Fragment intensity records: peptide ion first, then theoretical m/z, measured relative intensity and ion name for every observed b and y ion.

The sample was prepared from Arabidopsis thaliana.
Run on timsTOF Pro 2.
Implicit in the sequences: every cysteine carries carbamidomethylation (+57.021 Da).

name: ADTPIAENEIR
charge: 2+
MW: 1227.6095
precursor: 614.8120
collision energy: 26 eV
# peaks
385.172, 82 (b4); 498.256, 999 (b5); 531.289, 723 (y4); 569.293, 589 (b6); 660.331, 515 (y5); 698.336, 879 (b7); 731.368, 745 (y6); 844.452, 783 (y7); 941.505, 410 (y8); 1042.553, 320 (y9)

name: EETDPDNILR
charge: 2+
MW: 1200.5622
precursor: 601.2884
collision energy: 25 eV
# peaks
401.287, 999 (y3); 630.357, 705 (y5); 727.410, 865 (y6); 842.437, 260 (y7); 943.484, 76 (y8)

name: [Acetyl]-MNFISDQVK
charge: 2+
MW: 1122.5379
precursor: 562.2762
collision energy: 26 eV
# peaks
288.101, 528 (b2); 435.170, 641 (b3); 576.299, 999 (y5); 689.383, 594 (y6); 836.451, 923 (y7); 950.494, 575 (y8)

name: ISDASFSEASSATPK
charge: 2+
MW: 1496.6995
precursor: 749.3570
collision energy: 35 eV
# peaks
316.150, 999 (b3); 621.288, 376 (b6); 790.394, 550 (y8); 877.426, 478 (y9); 1024.495, 941 (y10); 1153.501, 507 (b12); 1297.591, 72 (y13); 1384.623, 376 (y14)

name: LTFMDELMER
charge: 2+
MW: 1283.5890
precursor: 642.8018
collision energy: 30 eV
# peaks
435.202, 336 (y3); 677.329, 999 (y5); 737.317, 104 (b6); 792.356, 663 (y6); 923.396, 743 (y7); 1070.464, 871 (y8); 1171.512, 616 (y9)

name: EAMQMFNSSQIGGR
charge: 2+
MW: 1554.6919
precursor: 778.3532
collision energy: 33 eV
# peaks
289.162, 999 (y3); 402.246, 297 (y4); 460.186, 310 (b4); 591.227, 252 (b5); 617.337, 405 (y6); 704.369, 391 (y7); 738.295, 252 (b6); 818.411, 369 (y8); 852.338, 454 (b7); 965.480, 477 (y9)
1096.520, 261 (y10); 1154.460, 315 (b10); 1224.579, 391 (y11)

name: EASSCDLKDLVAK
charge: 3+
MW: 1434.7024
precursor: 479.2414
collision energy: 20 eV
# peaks
430.302, 399 (y4); 531.287, 697 (y9(2+)); 545.329, 311 (y5); 574.803, 579 (y10(2+)); 618.319, 964 (y11(2+)); 650.209, 368 (b6); 653.837, 999 (y12(2+)); 673.424, 342 (y6); 786.508, 228 (y7); 901.535, 83 (y8)

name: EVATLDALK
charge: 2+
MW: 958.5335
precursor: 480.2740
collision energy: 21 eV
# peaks
401.203, 320 (b4); 446.261, 999 (y4); 559.345, 523 (y5); 660.393, 470 (y6); 731.430, 848 (y7); 830.498, 157 (y8)

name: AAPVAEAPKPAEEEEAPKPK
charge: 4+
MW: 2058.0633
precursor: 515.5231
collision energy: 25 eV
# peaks
469.313, 908 (y4); 540.350, 999 (y5); 564.283, 844 (y10(2+)); 612.809, 236 (y11(2+)); 669.393, 763 (y6); 798.436, 545 (y7); 860.941, 899 (y16(2+)); 927.478, 663 (y8); 1224.611, 381 (y11)

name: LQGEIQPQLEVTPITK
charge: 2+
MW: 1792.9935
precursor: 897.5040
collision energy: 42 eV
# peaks
242.150, 948 (b2); 428.214, 680 (b4); 458.297, 456 (y4); 541.298, 999 (b5); 658.413, 304 (y6); 669.357, 586 (b6); 1028.599, 528 (y9); 1125.651, 760 (y10); 1253.710, 608 (y11); 1336.711, 340 (b12)

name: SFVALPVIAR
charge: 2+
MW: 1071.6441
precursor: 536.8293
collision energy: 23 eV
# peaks
235.108, 521 (b2); 334.176, 250 (b3); 405.213, 256 (b4); 555.361, 999 (y5); 668.445, 501 (y6); 739.482, 604 (y7); 838.551, 184 (y8)

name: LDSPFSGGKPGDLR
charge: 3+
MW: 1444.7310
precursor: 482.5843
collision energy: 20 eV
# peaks
288.203, 564 (y2); 517.275, 999 (y10(2+)); 565.801, 823 (y11(2+)); 609.317, 735 (y12(2+)); 666.831, 770 (y13(2+)); 799.442, 552 (y8)

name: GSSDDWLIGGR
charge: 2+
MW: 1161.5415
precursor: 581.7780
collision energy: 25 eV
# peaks
289.162, 751 (y3); 402.246, 999 (y4); 462.147, 531 (b5); 515.330, 62 (y5); 648.226, 446 (b6); 701.409, 469 (y6); 761.310, 502 (b7); 816.436, 683 (y7); 874.394, 531 (b8); 931.463, 198 (y8)
1018.495, 418 (y9)

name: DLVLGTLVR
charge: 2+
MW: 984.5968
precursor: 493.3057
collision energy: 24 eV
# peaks
229.118, 498 (b2); 328.187, 406 (b3); 387.271, 441 (y3); 488.319, 486 (y4); 545.341, 334 (y5); 658.425, 999 (y6); 757.493, 292 (y7)